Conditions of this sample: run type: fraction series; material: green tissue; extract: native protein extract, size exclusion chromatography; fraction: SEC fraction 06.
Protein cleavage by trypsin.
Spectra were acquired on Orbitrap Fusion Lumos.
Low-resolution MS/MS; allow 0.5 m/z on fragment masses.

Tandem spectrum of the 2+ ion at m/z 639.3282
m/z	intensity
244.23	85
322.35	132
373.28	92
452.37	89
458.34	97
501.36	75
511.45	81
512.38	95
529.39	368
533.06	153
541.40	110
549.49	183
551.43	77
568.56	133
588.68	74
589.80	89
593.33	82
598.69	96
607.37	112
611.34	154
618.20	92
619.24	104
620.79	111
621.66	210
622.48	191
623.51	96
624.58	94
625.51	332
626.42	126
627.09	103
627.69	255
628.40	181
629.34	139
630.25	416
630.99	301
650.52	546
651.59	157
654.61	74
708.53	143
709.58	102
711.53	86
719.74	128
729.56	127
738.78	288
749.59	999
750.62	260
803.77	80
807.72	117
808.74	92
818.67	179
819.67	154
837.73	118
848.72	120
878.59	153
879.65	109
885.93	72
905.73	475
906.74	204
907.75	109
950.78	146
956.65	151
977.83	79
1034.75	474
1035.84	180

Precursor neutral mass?
1276.642 Da, i.e. (m/z − 1.00728) × 2.

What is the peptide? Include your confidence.
NEEGVVTNLFR - very high, 99%

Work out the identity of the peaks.
y6	749.59
y5	650.52
y8	905.73
y9	1034.75
parent-H2O++	630.25
b5	529.39
y6 13C	750.62
y8 13C	906.74
y4	549.49
b6	628.40
y9 13C	1035.84
y5 13C	651.59
b9	956.65
y2	322.35
b7	729.56
y7	848.72
b5-NH3	512.38
b3	373.28
b7-H2O	711.53
b2	244.23
b5-H2O	511.45
a5	501.36

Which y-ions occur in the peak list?
y2, y4, y5, y6, y7, y8 and y9.

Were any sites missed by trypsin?
Zero.

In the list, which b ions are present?
b2, b3, b5, b6, b7 and b9.

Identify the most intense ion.
At m/z 749.59: y6, corresponding to the last 6 residues (VTNLFR), charge 1+.